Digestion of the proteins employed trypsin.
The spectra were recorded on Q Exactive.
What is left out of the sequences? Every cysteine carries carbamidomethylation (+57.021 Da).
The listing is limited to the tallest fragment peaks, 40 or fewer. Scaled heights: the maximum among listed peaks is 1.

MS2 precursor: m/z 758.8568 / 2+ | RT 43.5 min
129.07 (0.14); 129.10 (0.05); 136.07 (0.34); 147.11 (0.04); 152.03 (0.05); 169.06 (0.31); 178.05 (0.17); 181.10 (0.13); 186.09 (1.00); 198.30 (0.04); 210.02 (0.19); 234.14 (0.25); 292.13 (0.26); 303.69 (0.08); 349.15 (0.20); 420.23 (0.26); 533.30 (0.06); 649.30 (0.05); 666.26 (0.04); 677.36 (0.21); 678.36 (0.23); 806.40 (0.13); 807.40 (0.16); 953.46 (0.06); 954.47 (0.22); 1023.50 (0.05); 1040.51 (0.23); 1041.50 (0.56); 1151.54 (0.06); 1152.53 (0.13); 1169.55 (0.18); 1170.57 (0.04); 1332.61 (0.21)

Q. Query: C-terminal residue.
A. It is lysine (K).

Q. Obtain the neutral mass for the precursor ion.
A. (m/z − 1.00728) × 2 = 1515.699 Da.

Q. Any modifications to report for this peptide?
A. No.

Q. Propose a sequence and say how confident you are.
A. GQYQSFEGSLWSK - 0.99

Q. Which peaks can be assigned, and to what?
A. y1-H2O at 129.10, imm(Y) at 136.07, y1 at 147.11, b2-NH3 at 169.06, b2 at 186.09, y2 at 234.14, int. QY at 292.13, b3 at 349.15, y3 at 420.23, y4 at 533.30, y6 at 677.36, y7 at 806.40, y8 at 953.46, y9 at 1040.51, y10-NH3 at 1151.54

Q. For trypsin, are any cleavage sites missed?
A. No site was missed.

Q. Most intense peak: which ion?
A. For m/z 186.09, the assignment is b2: the first 2 residues (GQ), charge 1+.